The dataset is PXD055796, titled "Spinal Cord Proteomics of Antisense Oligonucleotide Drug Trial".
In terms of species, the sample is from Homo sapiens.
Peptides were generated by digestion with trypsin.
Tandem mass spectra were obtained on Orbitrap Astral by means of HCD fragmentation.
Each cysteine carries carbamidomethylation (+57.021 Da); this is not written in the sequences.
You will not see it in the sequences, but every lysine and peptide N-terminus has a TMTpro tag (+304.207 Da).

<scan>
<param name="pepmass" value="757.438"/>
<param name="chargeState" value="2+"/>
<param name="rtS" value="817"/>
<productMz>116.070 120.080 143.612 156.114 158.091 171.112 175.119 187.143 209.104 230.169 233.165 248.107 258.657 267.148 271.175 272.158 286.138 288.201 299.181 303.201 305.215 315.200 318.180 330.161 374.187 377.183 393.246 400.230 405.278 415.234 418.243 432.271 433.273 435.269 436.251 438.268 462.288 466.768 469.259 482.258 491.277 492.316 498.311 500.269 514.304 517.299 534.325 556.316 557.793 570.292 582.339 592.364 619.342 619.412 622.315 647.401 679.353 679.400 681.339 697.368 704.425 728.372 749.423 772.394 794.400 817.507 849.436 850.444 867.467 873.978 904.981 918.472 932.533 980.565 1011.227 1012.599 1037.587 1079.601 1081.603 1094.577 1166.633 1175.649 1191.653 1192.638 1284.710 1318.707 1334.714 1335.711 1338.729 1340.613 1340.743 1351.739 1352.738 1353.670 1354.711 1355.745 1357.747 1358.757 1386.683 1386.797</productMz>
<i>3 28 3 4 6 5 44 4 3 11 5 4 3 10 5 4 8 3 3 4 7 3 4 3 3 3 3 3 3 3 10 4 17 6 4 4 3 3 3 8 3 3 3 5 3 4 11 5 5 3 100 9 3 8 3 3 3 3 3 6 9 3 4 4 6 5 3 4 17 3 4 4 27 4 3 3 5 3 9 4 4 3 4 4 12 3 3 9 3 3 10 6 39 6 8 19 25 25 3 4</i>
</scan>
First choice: QTIGLDFFLR - 0.99
Elemental formula: C65[13C]7H113N15[15N]2O18
Explained intensity: 47%
Cleavages seen: 9 of 9
Protein's organism: Homo sapiens
Observed mass: 1512.861 Da
Residues whose order the peaks leave open: none
Fragment annotation:
| m/z | ion |
|---|---|
| 175.119 | y1 +R |
| 288.201 | y2 +L |
| 435.269 | y3 +F |
| 582.339 | y4 +F |
| 697.368 | y5 +D |
| 867.467 | y7 +GL |
| 980.565 | y8 +I |
| 1081.603 | y9 +T |
| 433.273 | b1 +Q |
| 534.325 | b2 +T |
| 647.401 | b3 +I |
| 704.425 | b4 +G |
| 817.507 | b5 +L |
| 932.533 | b6 +D |
| 1079.601 | b7 +F |
| 158.091 | y1-17 |
| 271.175 | y2-17 |
| 418.243 | y3-17 |
| 679.353 | y5-18 |
| 850.444 | y7-17 |
| 517.299 | b2-17 |
| 405.278 | a1 |
| 619.412 | a3 |
| 171.112 | int IG |
| 272.158 | int TIG |
| 286.138 | int GLD |
| 120.080 | imm(F) |
| 305.215 | whole tag |